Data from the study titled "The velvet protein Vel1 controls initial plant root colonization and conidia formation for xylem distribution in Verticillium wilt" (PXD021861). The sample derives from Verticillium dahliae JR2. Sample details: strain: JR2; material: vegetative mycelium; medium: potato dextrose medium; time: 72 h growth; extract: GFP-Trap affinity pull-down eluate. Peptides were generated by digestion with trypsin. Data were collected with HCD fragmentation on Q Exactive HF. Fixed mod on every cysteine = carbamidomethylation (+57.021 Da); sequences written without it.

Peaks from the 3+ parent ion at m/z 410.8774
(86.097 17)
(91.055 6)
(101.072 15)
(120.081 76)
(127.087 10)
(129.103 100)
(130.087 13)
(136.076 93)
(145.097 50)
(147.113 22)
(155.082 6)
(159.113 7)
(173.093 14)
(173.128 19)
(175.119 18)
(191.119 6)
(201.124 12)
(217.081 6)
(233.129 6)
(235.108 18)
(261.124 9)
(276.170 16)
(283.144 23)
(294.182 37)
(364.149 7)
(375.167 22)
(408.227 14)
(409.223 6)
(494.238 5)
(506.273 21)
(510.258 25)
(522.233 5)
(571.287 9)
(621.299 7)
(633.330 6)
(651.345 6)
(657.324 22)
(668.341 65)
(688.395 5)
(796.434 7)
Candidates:
#1 TADFKPYNFK, high, 99%
PTMs: none | Monoisotopic mass: 1229.6081 Da | Error: +1.9 ppm | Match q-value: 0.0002 | Neutral mass: 1229.610 Da
Labelled peaks:
(86.097 17) <none>
(91.055 6) <none>
(101.072 15) <none>
(120.081 76) <imm(F)>
(127.087 10) <none>
(129.103 100) <y1-H2O>
(130.087 13) <y1-NH3>
(136.076 93) <imm(Y)>
(145.097 50) <a2>
(147.113 22) <y1>
(155.082 6) <b2-H2O>
(159.113 7) <none>
(173.093 14) <b2>
(173.128 19) <none>
(175.119 18) <none>
(191.119 6) <none>
(201.124 12) <none>
(217.081 6) <none>
(233.129 6) <int PY-CO>
(235.108 18) <none>
(261.124 9) <int PY>
(276.170 16) <y2-H2O>
(283.144 23) <none>
(294.182 37) <y2>
(364.149 7) <none>
(375.167 22) <int PYN>
(408.227 14) <y3>
(409.223 6) <none>
(494.238 5) <none>
(506.273 21) <none>
(510.258 25) <none>
(522.233 5) <int PYNF>
(571.287 9) <y4>
(621.299 7) <none>
(633.330 6) <none>
(651.345 6) <none>
(657.324 22) <none>
(668.341 65) <y5>
(688.395 5) <none>
(796.434 7) <y6>